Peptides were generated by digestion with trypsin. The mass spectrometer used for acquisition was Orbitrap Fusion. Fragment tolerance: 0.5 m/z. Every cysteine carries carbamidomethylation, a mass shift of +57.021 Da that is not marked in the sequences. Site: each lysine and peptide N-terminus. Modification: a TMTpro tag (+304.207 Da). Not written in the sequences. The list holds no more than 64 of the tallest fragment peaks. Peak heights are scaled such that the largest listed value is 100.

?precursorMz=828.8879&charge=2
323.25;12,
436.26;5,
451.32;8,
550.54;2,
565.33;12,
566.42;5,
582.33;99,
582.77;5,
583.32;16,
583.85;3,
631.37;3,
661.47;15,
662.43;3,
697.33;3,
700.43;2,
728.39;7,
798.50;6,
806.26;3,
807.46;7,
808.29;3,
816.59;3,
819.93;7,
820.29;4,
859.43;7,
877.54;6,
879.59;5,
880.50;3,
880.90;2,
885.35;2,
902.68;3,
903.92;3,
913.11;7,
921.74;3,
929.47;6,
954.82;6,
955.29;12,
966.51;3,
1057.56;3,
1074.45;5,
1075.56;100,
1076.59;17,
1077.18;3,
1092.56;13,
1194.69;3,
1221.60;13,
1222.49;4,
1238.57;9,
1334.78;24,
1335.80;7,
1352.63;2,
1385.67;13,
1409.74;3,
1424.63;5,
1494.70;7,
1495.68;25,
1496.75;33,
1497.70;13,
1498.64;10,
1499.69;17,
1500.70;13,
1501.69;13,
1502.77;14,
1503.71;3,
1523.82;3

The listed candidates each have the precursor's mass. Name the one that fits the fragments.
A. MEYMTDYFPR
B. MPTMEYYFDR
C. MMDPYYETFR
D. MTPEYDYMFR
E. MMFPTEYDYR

It's A: MEYMTDYFPR. Series b and y, matched ions: 13 for A, 3 for B, 3 for C, 3 for D and 2 for E.

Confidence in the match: very high, 99%
Ion assignments: [(436.26, "b1"), (565.33, "b2"), (566.42, "b2 iso1"), (582.33, "y4"), (697.33, "y5"), (700.43, "a3"), (728.39, "b3"), (798.50, "y6"), (819.93, "parent-H2O^2+"), (859.43, "b4"), (929.47, "y7"), (1057.56, "b6-H2O"), (1074.45, "y8-H2O"), (1075.56, "b6"), (1076.59, "b6 iso1"), (1092.56, "y8"), (1221.60, "y9"), (1222.49, "y9 iso1"), (1238.57, "b7"), (1385.67, "b8")]